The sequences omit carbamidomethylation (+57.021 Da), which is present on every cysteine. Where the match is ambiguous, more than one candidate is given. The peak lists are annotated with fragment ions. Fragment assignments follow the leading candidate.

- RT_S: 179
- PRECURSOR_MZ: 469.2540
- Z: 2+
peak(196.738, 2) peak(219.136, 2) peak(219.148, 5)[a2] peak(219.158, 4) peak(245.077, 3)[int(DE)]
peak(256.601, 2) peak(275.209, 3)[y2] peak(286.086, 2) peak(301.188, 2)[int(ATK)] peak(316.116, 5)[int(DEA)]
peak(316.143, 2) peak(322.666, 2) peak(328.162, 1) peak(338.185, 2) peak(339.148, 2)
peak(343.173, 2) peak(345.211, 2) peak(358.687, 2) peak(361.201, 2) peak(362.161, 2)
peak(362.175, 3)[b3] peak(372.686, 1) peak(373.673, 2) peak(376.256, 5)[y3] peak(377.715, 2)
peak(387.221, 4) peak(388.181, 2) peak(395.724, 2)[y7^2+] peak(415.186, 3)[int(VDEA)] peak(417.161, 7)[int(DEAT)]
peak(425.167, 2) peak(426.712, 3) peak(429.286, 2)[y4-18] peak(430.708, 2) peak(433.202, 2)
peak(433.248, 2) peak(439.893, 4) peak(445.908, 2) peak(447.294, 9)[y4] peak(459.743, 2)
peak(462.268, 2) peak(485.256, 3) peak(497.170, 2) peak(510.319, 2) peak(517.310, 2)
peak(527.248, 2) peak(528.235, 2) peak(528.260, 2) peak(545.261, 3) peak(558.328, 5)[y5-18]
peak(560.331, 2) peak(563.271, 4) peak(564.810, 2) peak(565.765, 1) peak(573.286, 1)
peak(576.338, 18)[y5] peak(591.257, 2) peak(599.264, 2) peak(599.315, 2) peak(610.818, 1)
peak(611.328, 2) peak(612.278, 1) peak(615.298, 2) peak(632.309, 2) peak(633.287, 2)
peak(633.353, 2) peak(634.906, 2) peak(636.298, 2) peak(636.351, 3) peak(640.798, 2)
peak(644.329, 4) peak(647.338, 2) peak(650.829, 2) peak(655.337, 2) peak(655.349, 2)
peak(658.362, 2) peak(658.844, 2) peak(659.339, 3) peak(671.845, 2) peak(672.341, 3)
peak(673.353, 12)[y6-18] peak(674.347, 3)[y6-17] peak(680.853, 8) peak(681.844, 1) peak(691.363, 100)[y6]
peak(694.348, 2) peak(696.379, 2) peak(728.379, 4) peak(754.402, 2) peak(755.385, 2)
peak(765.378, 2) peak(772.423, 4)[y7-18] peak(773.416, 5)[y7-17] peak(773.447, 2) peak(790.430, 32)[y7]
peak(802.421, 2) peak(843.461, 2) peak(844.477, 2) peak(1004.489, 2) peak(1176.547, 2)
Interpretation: FVDEATKK, 99%
Modified residues: none | Elemental formula: C42H68N10O14 | Error: +1.9 ppm | Bond coverage: 6 of 7 | Precursor neutral mass: 936.493 Da

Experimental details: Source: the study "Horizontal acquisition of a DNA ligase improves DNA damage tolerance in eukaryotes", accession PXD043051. Sample organism: Adineta vaga. Experimental condition: material: whole animal soluble protein extract. The proteins were cleaved with trypsin. The mass spectrometer used for acquisition was timsTOF Pro.